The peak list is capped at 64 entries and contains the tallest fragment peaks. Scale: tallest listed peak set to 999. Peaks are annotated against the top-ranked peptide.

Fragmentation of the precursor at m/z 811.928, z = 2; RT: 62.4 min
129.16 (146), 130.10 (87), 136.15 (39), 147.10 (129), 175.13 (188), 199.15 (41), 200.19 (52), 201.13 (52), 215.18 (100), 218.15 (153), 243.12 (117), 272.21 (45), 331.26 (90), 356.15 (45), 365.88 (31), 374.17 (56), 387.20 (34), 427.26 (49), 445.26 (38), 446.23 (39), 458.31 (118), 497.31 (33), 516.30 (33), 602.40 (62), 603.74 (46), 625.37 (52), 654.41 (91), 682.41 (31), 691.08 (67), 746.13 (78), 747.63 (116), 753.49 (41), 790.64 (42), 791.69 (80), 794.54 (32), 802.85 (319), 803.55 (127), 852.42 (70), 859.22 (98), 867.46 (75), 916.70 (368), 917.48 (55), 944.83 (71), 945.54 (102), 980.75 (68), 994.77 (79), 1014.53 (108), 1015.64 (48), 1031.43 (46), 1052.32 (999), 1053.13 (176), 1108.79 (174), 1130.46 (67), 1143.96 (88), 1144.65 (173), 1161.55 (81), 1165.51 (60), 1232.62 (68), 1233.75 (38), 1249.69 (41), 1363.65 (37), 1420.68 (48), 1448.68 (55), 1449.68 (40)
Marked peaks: y_1 175.13, y_4 458.31, y_9(2+) 516.30, y_11 1249.69, y_11(2+) 625.37, y_12(2+) 691.08, y_13(2+) 747.63, b_2 243.12, b_3 374.17, b_4 445.26, b_10 1165.51, b_13 1448.68, y_6-17 654.41, y_7-17 753.49, y_8-17 867.46, y_9-17 1014.53, y_10-17 1161.55, y_11-17 1232.62, y_12-17 1363.65, b_3-18 356.15, b_4-18 427.26, a_2 215.18, a_13 1420.68, prec-18(2+) 802.85, y_9-17 iso1 1015.64, y_11-17 iso1 1233.75, b_13 iso1 1449.68
Candidates, best first:
#1 ELMAFFNVGRPSVR [confident]
Modified residues: none
Elemental formula: C73H115N21O19S
Monoisotopic mass: 1621.8399 Da
Measured neutral mass: 1621.841 Da
Residues whose order the peaks leave open: F6-R10, P11-V13

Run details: Protease: trypsin. Note that the data were acquired on Orbitrap Fusion with HCD fragmentation. Low-resolution MS/MS; allow 0.5 m/z on fragment masses.